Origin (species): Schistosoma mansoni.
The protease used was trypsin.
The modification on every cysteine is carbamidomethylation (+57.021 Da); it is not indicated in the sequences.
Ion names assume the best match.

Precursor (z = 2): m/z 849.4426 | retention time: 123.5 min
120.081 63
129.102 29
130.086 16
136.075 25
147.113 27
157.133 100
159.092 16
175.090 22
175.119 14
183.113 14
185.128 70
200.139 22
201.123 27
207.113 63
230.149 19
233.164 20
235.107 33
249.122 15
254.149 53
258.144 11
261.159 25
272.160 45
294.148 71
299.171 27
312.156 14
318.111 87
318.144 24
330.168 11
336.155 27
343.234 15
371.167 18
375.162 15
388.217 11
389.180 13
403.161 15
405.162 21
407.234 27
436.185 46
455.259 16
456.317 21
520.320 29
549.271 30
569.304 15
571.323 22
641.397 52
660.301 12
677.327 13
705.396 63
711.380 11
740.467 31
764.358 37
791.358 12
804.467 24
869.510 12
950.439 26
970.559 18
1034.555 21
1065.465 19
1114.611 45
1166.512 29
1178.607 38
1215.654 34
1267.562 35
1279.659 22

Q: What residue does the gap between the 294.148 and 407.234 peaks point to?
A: Here the gap is 113.086, a match for leucine or isoleucine (L/I) with its residue mass of 113.084.

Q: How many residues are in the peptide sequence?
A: 16 amino acid residues.

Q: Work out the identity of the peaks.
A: 147.113 (y1 +K) | 294.148 (y2 +M(+15.99)) | 407.234 (y3 +I) | 520.320 (y4 +L) | 705.396 (y6 +GQ) | 804.467 (y7 +V) | 1034.555 (y9 +TE) | 1178.607 (y11 +GS) | 1279.659 (y12 +T) | 185.128 (b2 +AI) | 272.160 (b3 +S) | 129.102 (y1-H2O) | 130.086 (y1-NH3) | 230.149 (y2-CH4SO) | 343.234 (y3-CH4SO) | 456.317 (y4-CH4SO) | 641.397 (y6-CH4SO) | 740.467 (y7-CH4SO) | 869.510 (y8-CH4SO) | 970.559 (y9-CH4SO) | 1114.611 (y11-CH4SO) | 1215.654 (y12-CH4SO) | 254.149 (b3-H2O) | 157.133 (a2) | 299.171 (internal GQL) | 312.156 (internal TEV-H2O) | 318.144 (internal SFT-H2O) | 330.168 (internal TEV) | 336.155 (internal SFT) | 120.081 (imm. F)

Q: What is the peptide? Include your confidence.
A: AISFTGSTEVGQLIM(+15.99)K
ID confidence: almost certain